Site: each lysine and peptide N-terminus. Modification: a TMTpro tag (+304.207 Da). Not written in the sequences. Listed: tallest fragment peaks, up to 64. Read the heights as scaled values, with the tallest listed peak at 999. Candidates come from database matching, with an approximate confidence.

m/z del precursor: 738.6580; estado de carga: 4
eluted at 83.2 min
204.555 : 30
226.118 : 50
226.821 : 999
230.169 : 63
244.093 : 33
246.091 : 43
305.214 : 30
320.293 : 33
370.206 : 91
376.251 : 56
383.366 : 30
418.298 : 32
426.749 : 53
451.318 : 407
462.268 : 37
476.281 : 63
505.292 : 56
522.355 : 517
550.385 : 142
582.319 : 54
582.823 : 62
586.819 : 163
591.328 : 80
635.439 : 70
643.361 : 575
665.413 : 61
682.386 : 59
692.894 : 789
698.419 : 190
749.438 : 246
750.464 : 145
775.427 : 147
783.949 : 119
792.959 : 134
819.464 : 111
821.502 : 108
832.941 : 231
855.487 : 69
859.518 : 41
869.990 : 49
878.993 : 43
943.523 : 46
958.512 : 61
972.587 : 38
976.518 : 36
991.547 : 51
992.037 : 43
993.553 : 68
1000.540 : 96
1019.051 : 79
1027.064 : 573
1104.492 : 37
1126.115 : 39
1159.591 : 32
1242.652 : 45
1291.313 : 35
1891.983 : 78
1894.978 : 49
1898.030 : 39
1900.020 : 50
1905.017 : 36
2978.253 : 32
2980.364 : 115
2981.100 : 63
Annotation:
  451.32 y1
  522.36 y2
  635.44 y3
  750.46 y4
  821.50 y5
  976.52 b6
  586.82 b8(2+)
  643.36 b9(2+)
  692.89 b10(2+)
  749.44 b11(2+)
  792.96 b12(2+)
  878.99 b14(2+)
  943.52 b15(2+)
  1000.54 b16(2+)
  783.95 b12-18(2+)
  819.46 b13-18(2+)
  869.99 b14-18(2+)
  244.09 internal-DQ
  246.09 internal-NM
  305.21 cleaved tag
Best match: NRGDQTPVLVISATENMADIAK
Conf.: very high
Molecular formula: C114[13C]14H217N31[15N]4O41S; Monoisotopic mass: 2950.6043 Da; Explained intensity: 47%; Bond coverage: 14 of 21; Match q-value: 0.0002

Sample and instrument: The protease here was trypsin. Instrument used: Orbitrap Fusion Lumos.